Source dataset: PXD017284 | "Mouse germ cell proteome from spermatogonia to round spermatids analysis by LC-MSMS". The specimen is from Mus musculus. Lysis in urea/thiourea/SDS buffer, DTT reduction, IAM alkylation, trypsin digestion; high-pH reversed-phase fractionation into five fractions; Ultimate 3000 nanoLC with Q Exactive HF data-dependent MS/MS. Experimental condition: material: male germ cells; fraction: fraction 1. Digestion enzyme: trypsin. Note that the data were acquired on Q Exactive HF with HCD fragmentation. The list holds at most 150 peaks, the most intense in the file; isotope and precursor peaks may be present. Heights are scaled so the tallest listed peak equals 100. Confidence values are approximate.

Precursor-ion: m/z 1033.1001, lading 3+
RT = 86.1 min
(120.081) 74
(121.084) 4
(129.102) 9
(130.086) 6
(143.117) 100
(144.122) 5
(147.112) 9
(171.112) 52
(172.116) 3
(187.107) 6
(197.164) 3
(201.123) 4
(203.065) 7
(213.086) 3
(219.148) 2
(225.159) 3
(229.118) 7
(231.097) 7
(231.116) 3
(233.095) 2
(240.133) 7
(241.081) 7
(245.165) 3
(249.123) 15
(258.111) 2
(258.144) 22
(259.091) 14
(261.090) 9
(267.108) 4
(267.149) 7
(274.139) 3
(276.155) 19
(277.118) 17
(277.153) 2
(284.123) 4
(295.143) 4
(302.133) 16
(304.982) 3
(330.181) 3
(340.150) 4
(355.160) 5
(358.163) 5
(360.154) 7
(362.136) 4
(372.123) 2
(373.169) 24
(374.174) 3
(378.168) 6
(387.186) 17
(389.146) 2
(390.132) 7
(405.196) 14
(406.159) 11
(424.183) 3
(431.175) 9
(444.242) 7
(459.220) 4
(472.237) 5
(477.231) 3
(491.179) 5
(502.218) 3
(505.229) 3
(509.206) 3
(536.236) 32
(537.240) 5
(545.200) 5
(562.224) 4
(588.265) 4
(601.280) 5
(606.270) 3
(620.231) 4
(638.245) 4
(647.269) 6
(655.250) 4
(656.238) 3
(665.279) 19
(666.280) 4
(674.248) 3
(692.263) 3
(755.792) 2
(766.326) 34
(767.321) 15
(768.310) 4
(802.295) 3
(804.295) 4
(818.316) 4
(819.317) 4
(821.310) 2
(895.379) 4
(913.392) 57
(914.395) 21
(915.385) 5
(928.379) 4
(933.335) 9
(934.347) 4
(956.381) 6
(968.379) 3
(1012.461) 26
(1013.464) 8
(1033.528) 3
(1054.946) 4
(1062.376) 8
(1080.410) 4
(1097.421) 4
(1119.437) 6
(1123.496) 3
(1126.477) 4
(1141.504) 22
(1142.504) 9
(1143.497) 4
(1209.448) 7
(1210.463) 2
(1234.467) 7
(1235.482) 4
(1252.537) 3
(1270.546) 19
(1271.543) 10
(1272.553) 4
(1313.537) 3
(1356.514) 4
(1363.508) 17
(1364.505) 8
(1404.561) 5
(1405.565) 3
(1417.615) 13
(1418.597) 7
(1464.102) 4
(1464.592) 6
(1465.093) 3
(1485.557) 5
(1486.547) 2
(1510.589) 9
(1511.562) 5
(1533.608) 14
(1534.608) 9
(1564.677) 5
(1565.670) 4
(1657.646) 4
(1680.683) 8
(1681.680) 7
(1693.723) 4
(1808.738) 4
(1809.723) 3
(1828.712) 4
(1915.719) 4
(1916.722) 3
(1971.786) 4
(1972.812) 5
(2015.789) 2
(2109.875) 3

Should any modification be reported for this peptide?
No, there is none to report.

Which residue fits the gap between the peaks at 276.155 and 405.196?
A difference of 129.041 is observed; it matches glutamate (E), residue mass 129.043.

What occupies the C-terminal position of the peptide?
That is lysine (K).

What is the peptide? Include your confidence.
AVSDVEMQEHYDEFFEEVFTEMEEK
Confidence in the match: 0.99

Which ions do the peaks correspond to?
120.081: Imm-F, 121.084: Imm-F M+1, 129.102: y1-H2O, 130.086: y1-NH3, 143.117: a2, 144.122: a2 M+1, 147.112: y1, 171.112: b2, 172.116: b2 M+1, 187.107: int VS, 201.123: int VE-CO, 203.065: int SD, 213.086: int TE-H2O, 229.118: int VE, 231.097: int TE, 233.095: int EM-CO, 240.133: b3-H2O, 241.081: int EE-H2O, 249.123: int FT, 258.144: b3, 259.091: int EE, 261.090: int EM, 267.108: int EH, 267.149: int FF-CO, 276.155: y2, 277.118: int EF, 284.123: int VSD-H2O, 295.143: int FF, 302.133: int VSD, 355.160: b4-H2O, 360.154: int VEM, 362.136: int TEM, 372.123: int EME-H2O, 373.169: b4, 374.174: b4 M+1, 387.186: y3-H2O, 389.146: int EMQ, 390.132: int EME, 405.196: y3, 406.159: int FEE, 424.183: int EFF, 431.175: int SDVE, 444.242: a5, 472.237: b5, 477.231: int EVFT, 491.179: int TEME, 505.229: int FEEV, 509.206: int FTEM, 536.236: y4, 537.240: y4 M+1, 545.200: int EHYD, 601.280: b6, 647.269: y5-H2O, 665.279: y5, 666.280: y5 M+1, 766.326: y6, 895.379: y7-H2O, 913.392: y7, 914.395: y7 M+1, 1012.461: y8, 1013.464: y8 M+1, 1054.946: y16 2+, 1123.496: y9-H2O, 1126.477: b10, 1141.504: y9, 1142.504: y9 M+1, 1252.537: y10-H2O, 1270.546: y10, 1271.543: y10 M+1, 1272.553: y10 M+2, 1313.537: y20 2+, 1404.561: b12, 1405.565: b12 M+1, 1417.615: y11, 1464.102: y23 2+, 1464.592: y23 2+ M+1, 1465.093: y23 2+ M+2, 1533.608: b13, 1534.608: b13 M+1, 1564.677: y12, 1565.670: y12 M+1, 1680.683: b14, 1681.680: b14 M+1, 1693.723: y13, 1808.738: y14

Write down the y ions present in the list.
y1, y2, y3, y4, y5, y6, y7, y8, y9, y10, y11, y12, y13, y14, y16, y20 and y23.